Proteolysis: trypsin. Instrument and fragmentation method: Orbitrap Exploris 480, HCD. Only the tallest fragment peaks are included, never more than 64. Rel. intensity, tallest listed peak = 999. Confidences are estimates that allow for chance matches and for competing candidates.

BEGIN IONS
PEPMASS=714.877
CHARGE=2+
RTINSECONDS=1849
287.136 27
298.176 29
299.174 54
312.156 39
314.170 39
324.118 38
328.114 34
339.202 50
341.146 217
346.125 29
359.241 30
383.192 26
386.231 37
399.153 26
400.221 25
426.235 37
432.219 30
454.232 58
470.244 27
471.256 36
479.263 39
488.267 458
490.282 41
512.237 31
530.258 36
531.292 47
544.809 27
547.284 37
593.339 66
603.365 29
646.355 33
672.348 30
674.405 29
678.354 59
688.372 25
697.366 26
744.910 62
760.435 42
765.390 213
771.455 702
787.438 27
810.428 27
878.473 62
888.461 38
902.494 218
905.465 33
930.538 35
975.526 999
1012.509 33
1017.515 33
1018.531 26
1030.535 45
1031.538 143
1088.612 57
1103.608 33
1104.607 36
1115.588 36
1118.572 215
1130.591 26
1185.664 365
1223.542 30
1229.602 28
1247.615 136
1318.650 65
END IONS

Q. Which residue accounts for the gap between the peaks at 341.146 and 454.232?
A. The gap equals 113.086 and corresponds to leucine or isoleucine (L/I), which has a residue mass of 113.084.

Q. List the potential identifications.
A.
1. NEPLPLSFVQER (prob. 99%)

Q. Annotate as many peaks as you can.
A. 432.219 y_3, 531.292 y_4, 678.354 y_5, 765.390 y_6, 878.473 y_7, 975.526 y_8, 488.267 y_8++, 1088.612 y_9, 544.809 y_9++, 1185.664 y_10, 593.339 y_10++, 341.146 b_3, 454.232 b_4, 287.136 y_2-NH3, 479.263 y_8-H2O++, 324.118 b_3-NH3, 646.355 b_6-H2O, 426.235 a_4, 298.176 internal PLS